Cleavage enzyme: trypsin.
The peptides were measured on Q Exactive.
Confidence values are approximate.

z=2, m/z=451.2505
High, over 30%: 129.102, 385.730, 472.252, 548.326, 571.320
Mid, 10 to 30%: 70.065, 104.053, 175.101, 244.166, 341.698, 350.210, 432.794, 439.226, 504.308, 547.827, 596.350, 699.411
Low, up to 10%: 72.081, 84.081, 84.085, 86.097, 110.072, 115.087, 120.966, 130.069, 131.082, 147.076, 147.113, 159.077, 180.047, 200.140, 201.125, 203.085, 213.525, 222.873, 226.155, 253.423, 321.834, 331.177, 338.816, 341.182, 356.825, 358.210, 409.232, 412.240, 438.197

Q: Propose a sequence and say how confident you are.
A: MAKVNNPK, 99%

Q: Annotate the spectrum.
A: 70.065 imm. P | 72.081 imm. V | 84.081 imm. K-NH3 | 104.053 imm. M | 129.102 y1-H2O | 147.113 y1 | 200.140 AK internal | 203.085 b2 | 226.155 y2-H2O | 244.166 y2 | 331.177 b3 | 341.182 y3-NH3 | 341.698 y6-NH3++ | 350.210 y6++ | 358.210 y3 | 385.730 y7++ | 412.240 b4-H2O | 472.252 y4 | 571.320 y5 | 699.411 y6